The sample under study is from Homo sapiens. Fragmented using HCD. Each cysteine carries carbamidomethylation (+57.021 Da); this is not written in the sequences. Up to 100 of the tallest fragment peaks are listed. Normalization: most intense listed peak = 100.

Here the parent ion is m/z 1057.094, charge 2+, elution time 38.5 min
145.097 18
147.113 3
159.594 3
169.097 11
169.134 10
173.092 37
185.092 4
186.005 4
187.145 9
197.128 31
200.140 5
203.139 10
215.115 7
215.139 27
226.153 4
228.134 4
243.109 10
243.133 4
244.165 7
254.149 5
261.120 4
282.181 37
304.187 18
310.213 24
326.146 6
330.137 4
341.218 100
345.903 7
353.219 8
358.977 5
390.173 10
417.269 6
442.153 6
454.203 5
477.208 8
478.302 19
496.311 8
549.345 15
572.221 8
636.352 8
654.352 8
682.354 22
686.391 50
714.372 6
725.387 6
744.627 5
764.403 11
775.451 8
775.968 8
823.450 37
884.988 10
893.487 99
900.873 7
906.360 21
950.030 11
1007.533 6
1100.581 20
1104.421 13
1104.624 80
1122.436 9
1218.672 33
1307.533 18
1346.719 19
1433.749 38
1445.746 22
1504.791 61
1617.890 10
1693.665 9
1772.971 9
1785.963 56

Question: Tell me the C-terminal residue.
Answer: K = lysine.

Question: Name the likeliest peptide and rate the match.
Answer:
1. ITIPALASQNPAIHPFTPPK (99%)

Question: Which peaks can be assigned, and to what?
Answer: {"147.113": "y1", "244.165": "y2", "341.218": "y3", "686.391": "y6", "823.450": "y7", "1104.624": "y10", "1218.672": "y11", "1346.719": "y12", "1433.749": "y13", "1504.791": "y14", "1617.890": "y15", "1785.963": "y17", "893.487": "y17^2", "950.030": "y18^2", "215.139": "b2", "496.311": "b5", "1772.971": "b17", "226.153": "y2-18", "197.128": "b2-18", "310.213": "b3-18", "478.302": "b5-18", "187.145": "a2", "169.097": "internal PA", "215.115": "internal QN-28", "243.109": "internal QN", "282.181": "internal IPA", "353.219": "internal PALA"}

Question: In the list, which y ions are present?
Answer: y1, y2, y3, y6, y7, y10, y11, y12, y13, y14, y15, y17 and y18.